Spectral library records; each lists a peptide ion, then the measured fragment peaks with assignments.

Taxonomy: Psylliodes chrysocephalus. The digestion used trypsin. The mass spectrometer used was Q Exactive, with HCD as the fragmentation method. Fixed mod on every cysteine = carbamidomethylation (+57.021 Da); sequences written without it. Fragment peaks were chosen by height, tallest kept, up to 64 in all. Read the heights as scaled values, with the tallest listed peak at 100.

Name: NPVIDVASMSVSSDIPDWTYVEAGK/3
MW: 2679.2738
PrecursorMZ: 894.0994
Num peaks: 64
187.11 5 y2-NH3
204.13 5 y2
212.10 7 b2
213.09 8 internal PD
249.16 12
272.09 8 internal SSD-H2O
275.17 8 y3
288.10 7
290.10 12 internal SSD
311.17 14 b3
371.17 4
396.19 6
399.17 7 internal PDW
404.21 12 y4
424.25 7 b4
425.24 5 internal PVID
455.23 5
482.20 4
498.74 31
500.21 4
503.28 10 y5
507.75 7
539.28 10 b5
548.28 17
564.32 5
583.28 29 y10++
591.79 4
592.31 9
595.34 4 internal PVIDVA
600.80 6
638.35 15 b6
639.82 4 y11++
645.26 4
663.28 6 internal PDWTY
666.35 11 y6
692.37 4 b7-NH3
709.39 17 b7
762.35 6 internal PDWTYV
767.39 10 y7
778.41 10 b8-H2O
779.41 6
796.42 14 b8
891.39 6
909.45 12 b9-H2O
927.46 7 b9
953.47 14 y8
962.43 5
972.06 4
983.45 8
996.48 21 b10-H2O
1014.49 9 b10
1068.50 10 y9
1080.09 6
1082.52 14
1095.55 5 b11-H2O
1102.62 4
1165.55 100 y10
1195.60 9
1201.65 11
1278.64 6 y11
1393.66 5 y12
1402.66 7 b14
1480.68 4 y13
1567.73 8 y14
Chance of being right: 95%

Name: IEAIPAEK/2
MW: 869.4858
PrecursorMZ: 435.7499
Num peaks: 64
69.07 2
70.07 17 immonium P
72.08 24
74.06 2
84.00 1
84.04 2 immonium E-H2O
84.08 9 immonium K-NH3
86.10 100 immonium L/I
87.06 4
88.04 5
102.06 4 immonium E
104.05 2
110.07 4
120.08 15
129.10 17 y1-H2O
130.09 2 y1-NH3
136.08 19
141.10 2 internal PA-CO
143.12 1
147.11 7 y1
157.13 2
169.10 3 internal PA
173.13 2
175.12 9
183.11 5
185.17 3
186.12 5
187.14 1
191.12 2
197.13 2
199.18 1
200.14 22
201.09 2 internal EA
214.12 1
215.14 36 a2
228.13 11
240.14 1
243.13 22 b2
258.14 2 y2-H2O
268.16 2
276.15 4 y2
288.20 2
298.14 6 internal PAE
305.10 1
313.69 1
314.17 8 b3
318.18 1
322.69 14
327.20 3
347.19 2 y3
380.18 17
385.20 1
419.72 1
426.23 1
433.20 4
444.24 37 y4
513.31 5
546.29 7
547.32 1
557.32 2 y5
628.37 12 y6
644.37 7
645.35 8
757.41 5 y7
Chance of being right: 99%